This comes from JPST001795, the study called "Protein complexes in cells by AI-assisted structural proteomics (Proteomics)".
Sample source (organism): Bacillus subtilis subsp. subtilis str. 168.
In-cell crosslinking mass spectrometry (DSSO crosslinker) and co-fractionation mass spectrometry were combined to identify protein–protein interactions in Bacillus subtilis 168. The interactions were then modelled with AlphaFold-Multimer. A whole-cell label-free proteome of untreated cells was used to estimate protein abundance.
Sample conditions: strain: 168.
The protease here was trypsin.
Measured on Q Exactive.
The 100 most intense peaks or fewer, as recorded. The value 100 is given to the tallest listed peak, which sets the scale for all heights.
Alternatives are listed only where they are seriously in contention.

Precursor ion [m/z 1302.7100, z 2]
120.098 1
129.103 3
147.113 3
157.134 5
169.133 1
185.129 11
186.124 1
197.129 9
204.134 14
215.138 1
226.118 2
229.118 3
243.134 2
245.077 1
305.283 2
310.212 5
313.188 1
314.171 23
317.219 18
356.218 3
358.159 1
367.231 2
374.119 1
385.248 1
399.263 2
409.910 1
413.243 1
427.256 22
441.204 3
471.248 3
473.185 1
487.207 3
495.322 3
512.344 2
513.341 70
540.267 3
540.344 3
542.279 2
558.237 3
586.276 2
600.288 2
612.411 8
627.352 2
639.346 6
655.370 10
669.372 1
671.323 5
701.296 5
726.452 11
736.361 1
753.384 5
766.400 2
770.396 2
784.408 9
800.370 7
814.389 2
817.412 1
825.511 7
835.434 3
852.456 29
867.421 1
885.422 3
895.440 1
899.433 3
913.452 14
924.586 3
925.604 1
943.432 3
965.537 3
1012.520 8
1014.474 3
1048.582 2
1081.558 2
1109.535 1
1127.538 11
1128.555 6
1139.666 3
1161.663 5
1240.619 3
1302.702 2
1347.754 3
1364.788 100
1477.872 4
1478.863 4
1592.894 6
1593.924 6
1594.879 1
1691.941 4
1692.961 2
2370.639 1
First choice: AIEILDEEVDIPQSQVVNVPVIGK (almost certain, 99%)
PTMs: none
Elemental formula: C116H194N28O39
Precursor mass error: -0.1 ppm
Share of listed intensity explained: 76%
Bond coverage: 19 of 23
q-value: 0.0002
Source protein: LexA repressor (lexA, P31080)
Protein's organism: Bacillus subtilis
Measured neutral mass: 2603.405 Da
Explained peaks: 1364.788 [y(13)+] | 513.341 [y(5)+] | 314.171 [b(3)+] | 427.256 [b(4)+] | 317.219 [y(3)+] | 913.452 [b(8)+] | 204.134 [y(2)+] | 185.129 [b(2)+] | 726.452 [y(7)+] | 1127.538 [b(10)+] | 655.370 [b(6)+] | 784.408 [b(7)+] | 197.129 [VP internal] | 1012.520 [b(9)+] | 612.411 [y(6)+] | 825.511 [y(8)+] | 639.346 [PQSQVV internal] | 1592.894 [y(15)+] | 157.134 [a(2)+] | 310.212 [PVI internal] | 1477.872 [y(14)+] | 540.344 [b(5)+] | 356.218 [IEI internal] | 924.586 [y(9)+] | 1240.619 [b(11)+] | 487.207 [LDEE internal] | 1139.666 [y(11)+] | 129.103 [y(1)-H2O+] | 1347.754 [y(13)-NH3+] | 147.113 [y(1)+] | 229.118 [LD internal] | 471.248 [EILD internal] | 1302.702 [precursor++] | 243.134 [IE internal] | 512.344 [a(5)+] | 399.263 [y(4)-NH3+] | 367.231 [PVIG internal] | 766.400 [b(7)-H2O+] | 226.118 [PQ internal] | 358.159 [LDE internal] | 186.124 [y(2)-H2O+] | 1109.535 [b(10)-H2O+] | 169.133 [VP-CO internal] | 245.077 [DE internal] | 895.440 [b(8)-H2O+] | 215.138 [IE-CO internal] | 313.188 [VVN internal] | 473.185 [DEEV internal] | 374.119 [DEE internal]